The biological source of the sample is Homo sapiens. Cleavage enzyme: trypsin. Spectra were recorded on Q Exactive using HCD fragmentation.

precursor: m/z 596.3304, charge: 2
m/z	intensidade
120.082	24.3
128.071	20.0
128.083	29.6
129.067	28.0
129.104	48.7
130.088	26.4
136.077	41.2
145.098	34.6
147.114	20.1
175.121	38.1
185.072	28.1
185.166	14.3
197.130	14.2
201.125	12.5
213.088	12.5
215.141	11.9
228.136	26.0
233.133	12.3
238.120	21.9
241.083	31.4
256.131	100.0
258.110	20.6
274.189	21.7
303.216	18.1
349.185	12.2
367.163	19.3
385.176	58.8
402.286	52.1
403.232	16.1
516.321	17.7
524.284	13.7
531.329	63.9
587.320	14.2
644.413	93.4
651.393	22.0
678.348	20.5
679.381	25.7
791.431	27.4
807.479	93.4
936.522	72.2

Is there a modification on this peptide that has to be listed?
Yes, it carries formylation on the N-terminus.

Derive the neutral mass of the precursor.
That works out to 1190.646 Da: (m/z − 1.00728) × 2.

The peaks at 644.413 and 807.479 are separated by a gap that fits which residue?
Peak-to-peak difference 163.066; matches tyrosine (Y), residue mass 163.063.

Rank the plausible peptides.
{"(fo)-VQEYLEVRK": "strong, 90%"}

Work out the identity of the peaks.
b2 256.131
y5 644.413
y6 807.479
y7 936.522
y4 531.329
b3 385.176
y3 402.286
y1-H2O 129.104
imm(Y) 136.077
y1-NH3 130.088
a2 228.136
b2-H2O 238.120
internal-QE 258.110
y1 147.114
b1 128.071
b3-H2O 367.163
y2 303.216
p-H2O 2+ 587.320
y8-NH3 2+ 524.284

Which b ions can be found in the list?
b1, b2 and b3.